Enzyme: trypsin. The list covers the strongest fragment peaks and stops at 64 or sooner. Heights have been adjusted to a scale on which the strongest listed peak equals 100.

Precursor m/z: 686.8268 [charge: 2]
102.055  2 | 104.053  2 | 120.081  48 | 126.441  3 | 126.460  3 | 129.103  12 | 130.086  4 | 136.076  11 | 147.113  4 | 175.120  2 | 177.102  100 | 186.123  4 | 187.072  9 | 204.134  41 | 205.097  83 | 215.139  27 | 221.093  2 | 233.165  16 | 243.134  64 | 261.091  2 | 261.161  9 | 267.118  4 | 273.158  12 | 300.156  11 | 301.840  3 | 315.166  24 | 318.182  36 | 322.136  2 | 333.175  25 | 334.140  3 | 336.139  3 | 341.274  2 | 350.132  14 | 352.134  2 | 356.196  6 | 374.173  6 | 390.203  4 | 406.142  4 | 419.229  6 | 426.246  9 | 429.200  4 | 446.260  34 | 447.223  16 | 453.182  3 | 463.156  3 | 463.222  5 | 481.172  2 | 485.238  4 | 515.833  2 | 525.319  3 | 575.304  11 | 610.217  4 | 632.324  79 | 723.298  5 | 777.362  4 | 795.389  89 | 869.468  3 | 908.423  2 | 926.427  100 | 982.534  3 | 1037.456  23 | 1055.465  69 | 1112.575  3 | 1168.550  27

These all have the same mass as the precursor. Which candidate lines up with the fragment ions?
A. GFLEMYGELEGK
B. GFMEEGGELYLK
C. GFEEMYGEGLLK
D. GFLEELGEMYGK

GFLEMYGELEGK (A). b and y ions with a match: 13 for A, 4 for B, 4 for C and 8 for D.

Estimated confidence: 99%
Ion assignments:
  147.113 y1
  204.134 y2
  333.175 y3
  446.260 y4
  575.304 y5
  632.324 y6
  795.389 y7
  926.427 y8
  1055.465 y9
  1168.550 y10
  205.097 b2
  318.182 b3
  447.223 b4
  129.103 y1-18
  130.086 y1-17
  186.123 y2-18
  315.166 y3-18
  908.423 y8-18
  1037.456 y9-18
  177.102 a2
  419.229 a4
  187.072 internal GE
  215.139 internal LE-28
  221.093 internal YG
  233.165 internal FL-28
  243.134 internal LE
  261.091 internal EM
  261.161 internal FL
  300.156 internal GEL
  350.132 internal YGE
  352.134 internal MYG
  374.173 internal LEM
  390.203 internal FLE
  429.200 internal GELE
  463.222 internal YGEL
  481.172 internal EMYG
  102.055 immonium E
  104.053 immonium M
  120.081 immonium F
  136.076 immonium Y